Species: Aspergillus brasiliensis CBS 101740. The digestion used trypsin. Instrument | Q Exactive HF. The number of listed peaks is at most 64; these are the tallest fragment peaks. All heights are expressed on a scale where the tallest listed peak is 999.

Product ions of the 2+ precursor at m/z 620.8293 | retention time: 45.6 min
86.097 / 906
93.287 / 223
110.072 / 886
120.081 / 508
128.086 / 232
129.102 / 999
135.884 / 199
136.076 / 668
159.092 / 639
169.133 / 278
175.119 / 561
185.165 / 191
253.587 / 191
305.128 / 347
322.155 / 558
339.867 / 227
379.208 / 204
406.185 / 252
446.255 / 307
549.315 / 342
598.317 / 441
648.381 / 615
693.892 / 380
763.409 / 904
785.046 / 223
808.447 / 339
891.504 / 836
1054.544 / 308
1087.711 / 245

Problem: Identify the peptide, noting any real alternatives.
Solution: WYKDVGLGFR
Match probability: 99%

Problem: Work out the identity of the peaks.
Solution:
* 86.10 = imm. L/I
* 763.41 = y7
* 891.50 = y8
* 136.08 = imm. Y
* 159.09 = imm. W
* 648.38 = y6
* 175.12 = y1
* 322.16 = a2
* 120.08 = imm. F
* 549.32 = y5
* 446.26 = y8^2+
* 379.21 = y3

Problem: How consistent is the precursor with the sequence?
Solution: Calculated m/z: 620.8273; error: +3.2 ppm.

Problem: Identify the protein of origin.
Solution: Small ribosomal subunit protein uS17 N-terminal domain-containing protein (ASPBRDRAFT_65192, A0A1L9UML9), residues 38 to 47.

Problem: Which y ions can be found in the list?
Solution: y1, y3, y5, y6, y7 and y8.

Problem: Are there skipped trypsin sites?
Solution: 1: after K3.